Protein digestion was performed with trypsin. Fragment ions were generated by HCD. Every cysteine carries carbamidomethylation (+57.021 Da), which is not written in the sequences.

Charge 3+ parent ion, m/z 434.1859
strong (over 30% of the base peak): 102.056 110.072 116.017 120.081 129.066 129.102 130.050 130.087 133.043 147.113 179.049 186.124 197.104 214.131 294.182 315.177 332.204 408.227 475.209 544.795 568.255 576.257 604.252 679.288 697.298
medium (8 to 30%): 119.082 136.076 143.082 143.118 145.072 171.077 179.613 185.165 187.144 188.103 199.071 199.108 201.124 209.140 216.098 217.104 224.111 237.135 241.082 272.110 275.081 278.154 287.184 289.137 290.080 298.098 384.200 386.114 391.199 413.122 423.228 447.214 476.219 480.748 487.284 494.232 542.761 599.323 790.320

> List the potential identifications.
GRTCEECNFK (0.99)

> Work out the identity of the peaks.
129.102 y(1)-H2O, 475.209 b(4), 147.113 y(1), 102.056 imm E, 568.255 y(4), 604.252 b(5), 133.043 imm C(cam), 197.104 b(2)-NH3, 130.087 y(1)-NH3, 214.131 b(2), 294.182 y(2), 120.081 imm F, 697.298 y(5), 679.288 y(5)-H2O, 315.177 b(3), 408.227 y(3), 576.257 a(5), 447.214 a(4), 391.199 y(3)-NH3, 287.184 a(3)